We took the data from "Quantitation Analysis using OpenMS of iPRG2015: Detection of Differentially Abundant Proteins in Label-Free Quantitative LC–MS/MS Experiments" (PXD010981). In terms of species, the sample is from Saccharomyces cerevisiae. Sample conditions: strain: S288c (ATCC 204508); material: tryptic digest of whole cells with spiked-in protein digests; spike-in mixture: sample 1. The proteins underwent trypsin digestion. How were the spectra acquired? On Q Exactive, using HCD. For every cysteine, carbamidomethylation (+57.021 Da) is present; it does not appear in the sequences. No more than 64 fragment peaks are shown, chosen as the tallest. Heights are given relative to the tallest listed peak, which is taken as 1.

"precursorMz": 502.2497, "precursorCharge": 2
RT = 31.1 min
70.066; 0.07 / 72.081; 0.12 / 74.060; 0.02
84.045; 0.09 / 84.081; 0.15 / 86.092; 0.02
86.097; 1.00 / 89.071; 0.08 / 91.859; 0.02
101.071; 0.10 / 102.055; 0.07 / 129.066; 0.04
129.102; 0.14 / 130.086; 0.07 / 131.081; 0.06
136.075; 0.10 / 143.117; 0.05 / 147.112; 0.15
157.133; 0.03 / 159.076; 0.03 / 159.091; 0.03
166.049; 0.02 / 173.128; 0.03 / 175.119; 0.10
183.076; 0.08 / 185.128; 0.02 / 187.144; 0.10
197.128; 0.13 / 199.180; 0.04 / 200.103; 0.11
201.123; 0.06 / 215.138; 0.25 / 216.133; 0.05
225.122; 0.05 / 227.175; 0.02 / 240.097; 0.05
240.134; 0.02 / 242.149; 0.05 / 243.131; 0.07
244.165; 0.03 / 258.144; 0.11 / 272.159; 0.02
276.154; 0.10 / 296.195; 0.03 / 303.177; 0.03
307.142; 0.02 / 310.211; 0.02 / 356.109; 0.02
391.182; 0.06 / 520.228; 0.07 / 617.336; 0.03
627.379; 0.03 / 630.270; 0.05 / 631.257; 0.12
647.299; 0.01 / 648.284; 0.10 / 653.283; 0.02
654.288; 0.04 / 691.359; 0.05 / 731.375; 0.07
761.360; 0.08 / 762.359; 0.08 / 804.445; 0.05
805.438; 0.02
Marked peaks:
147.112 y1 +K
276.154 y2 +E
391.182 y3 +D
520.228 y4 +E
648.284 y5 +Q
761.360 y6 +I
243.131 b2 +EL
129.102 y1-H2O
130.086 y1-NH3
258.144 y2-H2O
630.270 y5-H2O
631.257 y5-NH3
225.122 b2-H2O
102.055 a1
215.138 a2
199.180 internal-LI-CO
227.175 internal-LI
242.149 internal-IQ
84.045 immonium E-H2O
84.081 immonium K-NH3
86.097 immonium L/I
101.071 immonium Q
Peptide call: ELIQEDEK
Conf.: 0.99
Modified residues: none
Calculated monoisotopic mass: 1002.4870 Da
Matched intensity: 59%
Cleavages seen: 6 of 7
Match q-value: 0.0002
Taxon: Saccharomyces cerevisiae
Residues the ladder does not order: E1-L2